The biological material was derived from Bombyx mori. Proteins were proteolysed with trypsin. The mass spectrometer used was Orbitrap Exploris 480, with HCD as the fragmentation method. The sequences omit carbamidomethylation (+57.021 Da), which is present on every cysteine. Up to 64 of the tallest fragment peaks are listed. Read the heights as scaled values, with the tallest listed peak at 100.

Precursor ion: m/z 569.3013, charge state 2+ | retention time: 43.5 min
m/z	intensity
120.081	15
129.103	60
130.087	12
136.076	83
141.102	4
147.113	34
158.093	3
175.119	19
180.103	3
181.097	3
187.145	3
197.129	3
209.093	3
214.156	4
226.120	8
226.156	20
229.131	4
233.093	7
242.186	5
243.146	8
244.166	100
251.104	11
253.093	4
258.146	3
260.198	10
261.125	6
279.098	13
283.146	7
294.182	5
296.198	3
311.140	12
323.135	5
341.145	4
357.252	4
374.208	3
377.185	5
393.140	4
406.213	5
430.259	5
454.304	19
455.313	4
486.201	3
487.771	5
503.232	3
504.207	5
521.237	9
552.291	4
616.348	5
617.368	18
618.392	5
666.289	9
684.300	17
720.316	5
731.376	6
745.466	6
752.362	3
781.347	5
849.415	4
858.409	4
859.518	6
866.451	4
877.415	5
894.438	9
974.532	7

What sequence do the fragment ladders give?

In neutral form, the 2+ precursor at m/z 569.3013 has a mass of 1136.588 Da.

y ions, from the C-terminus, starting at water plus a proton (19.018):
y1 147.113: +128.095 = K
y2 244.166: +97.053 = P
y3 357.252: +113.086 = L/I
y4 454.304: +97.052 = P
y5 617.368: +163.064 = Y
y6 745.466: +128.098 = K
y8 974.532: +229.066 = a gap that may be D + N (this step gives no order)
MH+ exceeds the last y ion by 163.06, corresponding to Y

Start at 1.007 (a proton) and follow the b series from the N-terminus:
b2 279.098: +278.091 = a gap that may be D + Y, or F + M, or M + M(+15.99) (this step gives no order)
b3 393.140: +114.042 = N
b4 521.237: +128.097 = K
b5 684.300: +163.063 = Y
b6 781.347: +97.047 = P
b7 894.438: +113.091 = L/I
Remainder from the last b ion to MH+ minus water: 225.15 = a gap that may be K + P (this step gives no order)

Given the precursor mass, the b ion at 279.098 and the y ion at 974.532 break bonds that are 115.03 apart: D

The peptide matched here is YDNKYPLPK; its mass is calculated as 1136.587 Da. These steps cannot tell L from I.

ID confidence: 0.99
Annotated peaks:
  244.17 y2+
  136.08 Y immonium
  129.10 y1-H2O+
  147.11 y1+
  226.16 y2-H2O+
  454.30 y4+
  617.37 y5+
  684.30 b5+
  279.10 b2+
  130.09 y1-NH3+
  251.10 a2+
  521.24 b4+
  894.44 b7+
  666.29 b5-H2O+
  243.15 internal NK
  974.53 y8+
  745.47 y6+
  261.13 b4++
  504.21 b4-NH3+
  430.26 y7++
  781.35 b6+
  877.42 b7-NH3+
  487.77 y8++
  406.21 internal NKY
  393.14 b3+
  357.25 y3+
  374.21 internal YPL
  503.23 b4-H2O+